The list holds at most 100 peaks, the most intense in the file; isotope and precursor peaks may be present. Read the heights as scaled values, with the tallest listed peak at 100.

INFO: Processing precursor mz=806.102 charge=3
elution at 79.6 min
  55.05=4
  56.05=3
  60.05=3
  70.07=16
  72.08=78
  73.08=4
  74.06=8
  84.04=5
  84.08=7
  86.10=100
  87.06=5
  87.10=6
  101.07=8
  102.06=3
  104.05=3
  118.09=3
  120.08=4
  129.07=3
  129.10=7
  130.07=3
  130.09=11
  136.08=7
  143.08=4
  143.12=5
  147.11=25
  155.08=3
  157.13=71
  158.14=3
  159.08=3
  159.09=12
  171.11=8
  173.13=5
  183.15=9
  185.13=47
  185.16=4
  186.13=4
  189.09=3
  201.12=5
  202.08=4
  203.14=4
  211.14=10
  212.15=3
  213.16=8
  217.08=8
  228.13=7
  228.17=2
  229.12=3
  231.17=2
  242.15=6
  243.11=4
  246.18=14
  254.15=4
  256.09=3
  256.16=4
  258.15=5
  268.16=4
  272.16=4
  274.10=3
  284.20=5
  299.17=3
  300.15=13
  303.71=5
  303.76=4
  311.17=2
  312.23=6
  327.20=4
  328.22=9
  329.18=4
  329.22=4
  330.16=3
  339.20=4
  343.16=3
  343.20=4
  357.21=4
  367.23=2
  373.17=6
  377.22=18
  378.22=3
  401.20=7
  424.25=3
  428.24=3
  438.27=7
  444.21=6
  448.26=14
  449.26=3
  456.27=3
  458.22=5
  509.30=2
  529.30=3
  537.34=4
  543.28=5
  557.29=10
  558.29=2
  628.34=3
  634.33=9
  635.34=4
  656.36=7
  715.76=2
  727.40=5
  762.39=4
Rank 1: ALDTGVVALATVAASNSIQWAMVK (prob. 0.99)
Mods: none
Monoisotopic mass: 2415.2832 Da
Source protein: PTS_EIIC_2 domain (Does not regulate perfringolysin expression) (PfoR) (R53137_KAKDMLNK_01047, A0ABM9MWU8)
Location: 85-108
Measured neutral mass: 2415.284 Da
Order not fixed by the main ion series: A1-L2, L9-I18
Fragment matches: 60.05: immonium S | 72.08: immonium V | 73.08: immonium V isotope | 74.06: y1++ | 84.04: immonium Q-NH3 | 84.08: immonium K-NH3 | 86.10: immonium L/I | 87.06: immonium N | 87.10: immonium L/I isotope | 101.07: immonium Q | 104.05: immonium M | 129.10: y1-H2O | 130.09: y1-NH3 | 143.08: internal AA | 143.12: internal VA-CO | 147.11: y1 | 157.13: a2 | 158.14: a2 isotope | 159.08: internal TG | 159.09: immonium W | 171.11: internal VA | 173.13: internal TV-CO | 185.13: b2 | 186.13: b2 isotope | 189.09: internal DT-CO | 201.12: internal TV | 202.08: internal SN | 217.08: internal DT | 228.17: y2-H2O | 229.12: internal LD | 242.15: internal IQ | 246.18: y2 | 256.09: internal DTG-H2O | 256.16: internal GVV | 272.16: a3 | 274.10: internal DTG | 284.20: internal VAL | 300.15: b3 | 311.17: internal SIQ-H2O | 327.20: internal GVVA | 329.18: internal SIQ | 330.16: internal LDT | 343.20: internal ATVA | 357.21: internal TGVV | 373.17: internal DTGV | 377.22: y3 | 378.22: y3 isotope | 401.20: b4 | 448.26: y4 | 449.26: y4 isotope | 458.22: b5 | 529.30: a6 | 557.29: b6 | 558.29: b6 isotope | 634.33: y5 | 635.34: y5 isotope | 656.36: b7 | 727.40: b8 | 762.39: y6

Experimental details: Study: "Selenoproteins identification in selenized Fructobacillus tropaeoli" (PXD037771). Sample organism: Fructobacillus tropaeoli. The study examines how the lactic acid bacterium Fructobacillus tropaeoli CRL 2034 makes selenoproteins. Cells were grown with 0 or 5 ppm selenium, and their cell-free extracts were separated by size-exclusion chromatography with selenium detection by ICP-MS. The main selenium peak was then digested and analysed by shotgun proteomics. Recorded for this sample: strain: CRL 2034; material: cell-free extract; medium: MRSf; time: 24 h growth; extract: size-exclusion chromatography selenium peak fraction, trypsin digest. Digestion protease: trypsin. The instrument was Q Exactive HF, and the fragmentation method was HCD.